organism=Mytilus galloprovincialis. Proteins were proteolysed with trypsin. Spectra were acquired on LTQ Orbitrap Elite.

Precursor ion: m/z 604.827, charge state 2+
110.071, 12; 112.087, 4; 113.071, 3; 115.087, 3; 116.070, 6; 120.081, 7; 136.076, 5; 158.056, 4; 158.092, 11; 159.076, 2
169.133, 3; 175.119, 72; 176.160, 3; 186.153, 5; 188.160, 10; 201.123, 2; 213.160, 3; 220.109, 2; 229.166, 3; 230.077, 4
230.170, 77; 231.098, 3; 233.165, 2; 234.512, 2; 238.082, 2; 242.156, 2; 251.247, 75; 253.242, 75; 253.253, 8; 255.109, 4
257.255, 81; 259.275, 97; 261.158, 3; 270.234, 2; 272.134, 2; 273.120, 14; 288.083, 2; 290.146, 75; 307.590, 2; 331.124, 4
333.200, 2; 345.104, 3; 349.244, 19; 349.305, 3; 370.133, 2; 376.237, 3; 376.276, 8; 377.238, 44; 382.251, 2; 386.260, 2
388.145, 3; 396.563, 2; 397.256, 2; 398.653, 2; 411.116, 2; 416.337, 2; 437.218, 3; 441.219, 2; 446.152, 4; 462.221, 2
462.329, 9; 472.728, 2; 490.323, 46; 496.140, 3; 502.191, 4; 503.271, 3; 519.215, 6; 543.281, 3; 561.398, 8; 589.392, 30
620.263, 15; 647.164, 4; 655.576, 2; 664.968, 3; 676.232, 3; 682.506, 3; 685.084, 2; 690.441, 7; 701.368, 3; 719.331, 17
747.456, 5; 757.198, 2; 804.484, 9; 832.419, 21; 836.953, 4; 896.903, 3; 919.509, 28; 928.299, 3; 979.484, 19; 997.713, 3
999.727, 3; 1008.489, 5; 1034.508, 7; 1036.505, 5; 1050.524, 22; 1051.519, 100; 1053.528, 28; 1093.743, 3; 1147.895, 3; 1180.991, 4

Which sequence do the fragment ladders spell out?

Precursor: m/z 604.827; charge: 2+; neutral mass: 1207.639 Da.

The y-ion series, read from the C-terminus, with a start of 19.018 (water plus a proton):
y1 175.119: +156.101 = R
y2 290.146: +115.027 = D
y 519.215: +229.069 = a gap that fits D + N (order open)
y 620.263: +101.048 = T
y 719.331: +99.068 = V
y 832.419: +113.088 = L/I
From the final y ion to the full peptide (MH+): 376.23 = F with the terminal +229.16

b ladder, starting at 1.007 for a proton, read from the N-terminus:
b1 377.238: +376.231 = F with the terminal +229.16
b2 490.323: +113.085 = L/I
b3 589.392: +99.069 = V
b4 690.441: +101.049 = T
b5 747.456: +57.015 = G
b6 804.484: +57.028 = G
b7 919.509: +115.025 = D
Step from the final b ion to the whole peptide (MH+ - H2O): 271.13 = a gap that fits D + R (order open)

The peptide assignment is [TMT6plex]-FLVTGGDDR, for which the calculated mass is 1207.640 Da. The mass differences alone cannot distinguish L from I.

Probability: 0.99
Assigned peaks:
230.170,tag ion
290.146,y(2)
175.119,y(1)
490.323,b(2)
377.238,b(1)
589.392,b(3)
919.509,b(7)
832.419,y(8)
349.244,a(1)
719.331,y(7)
620.263,y(6)
273.120,y(2)-NH3
158.092,y(1)-NH3
462.329,a(2)
804.484,b(6)
561.398,a(3)
120.081,immonium F
690.441,b(4)
519.215,y(5)
747.456,b(5)
331.124,int. TGGD
112.087,immonium R-NH3
230.077,int. GGD
502.191,y(5)-NH3
345.104,int. GGDD
388.145,y(3)-NH3
288.083,int. GDD
272.134,y(2)-H2O